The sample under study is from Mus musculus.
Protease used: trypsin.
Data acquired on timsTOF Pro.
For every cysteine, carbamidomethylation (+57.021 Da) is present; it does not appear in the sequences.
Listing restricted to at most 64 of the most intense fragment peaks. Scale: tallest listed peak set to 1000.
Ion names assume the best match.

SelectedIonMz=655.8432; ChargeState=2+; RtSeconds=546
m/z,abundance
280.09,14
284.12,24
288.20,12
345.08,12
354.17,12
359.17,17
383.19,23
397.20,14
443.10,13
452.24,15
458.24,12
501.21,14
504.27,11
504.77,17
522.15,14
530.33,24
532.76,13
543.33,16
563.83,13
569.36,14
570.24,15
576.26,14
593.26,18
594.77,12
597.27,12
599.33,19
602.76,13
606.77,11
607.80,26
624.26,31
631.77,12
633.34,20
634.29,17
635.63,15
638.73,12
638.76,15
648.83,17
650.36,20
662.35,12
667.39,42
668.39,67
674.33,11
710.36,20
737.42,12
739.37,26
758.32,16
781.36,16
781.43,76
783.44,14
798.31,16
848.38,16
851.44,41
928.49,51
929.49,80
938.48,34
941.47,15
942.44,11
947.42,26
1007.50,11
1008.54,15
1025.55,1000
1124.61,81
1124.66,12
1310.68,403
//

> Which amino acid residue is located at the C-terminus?
R (arginine).

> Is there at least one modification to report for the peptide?
No reportable modification.

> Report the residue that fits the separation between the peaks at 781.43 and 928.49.
Gap of 147.06 observed, consistent with residue mass 147.07 for phenylalanine (F).

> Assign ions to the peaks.
| m/z | ion |
|---|---|
| 288.20 | y2 +LR |
| 530.33 | y4 +EI |
| 667.39 | y5 +H |
| 781.43 | y6 +N |
| 928.49 | y7 +F |
| 1025.55 | y8 +P |
| 1124.61 | y9 +V |
| 383.19 | b4 |
| 781.36 | b7 +FNH |
| 650.36 | y5-NH3 |
| 1008.54 | y8-NH3 |
| 504.27 | y8-H2O++ |
| 504.77 | y8-NH3++ |
| 1310.68 | precursor |
| 359.17 | PFN internal |
| 458.24 | VPFN internal |

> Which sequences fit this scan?
  GEVPFNHEILR, confident

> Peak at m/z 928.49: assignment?
m/z 928.49, ion y7, the last 7 residues (FNHEILR), charge 1+.

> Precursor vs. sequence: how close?
The calculated m/z is 655.8462, so the error is -4.6 ppm.